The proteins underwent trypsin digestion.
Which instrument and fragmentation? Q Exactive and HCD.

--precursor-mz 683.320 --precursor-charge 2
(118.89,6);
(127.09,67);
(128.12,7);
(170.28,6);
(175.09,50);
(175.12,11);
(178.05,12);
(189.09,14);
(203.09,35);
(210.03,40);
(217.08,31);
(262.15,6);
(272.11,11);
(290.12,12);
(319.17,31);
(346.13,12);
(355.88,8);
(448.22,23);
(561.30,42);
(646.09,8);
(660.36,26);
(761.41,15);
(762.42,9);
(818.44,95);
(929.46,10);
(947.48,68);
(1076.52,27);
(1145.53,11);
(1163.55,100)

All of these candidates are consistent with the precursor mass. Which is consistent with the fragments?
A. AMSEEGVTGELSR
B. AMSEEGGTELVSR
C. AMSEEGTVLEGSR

C; AMSEEGTVLEGSR.

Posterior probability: 99%
Peak assignments: 175.12 is y1; 262.15 is y2; 319.17 is y3; 448.22 is y4; 561.30 is y5; 660.36 is y6; 761.41 is y7; 818.44 is y8; 947.48 is y9; 1076.52 is y10; 1163.55 is y11; 203.09 is b2; 290.12 is b3; 929.46 is y9-H2O; 272.11 is b3-H2O; 175.09 is a2; 189.09 is internal-SE-CO; 217.08 is internal-SE; 346.13 is internal-SEE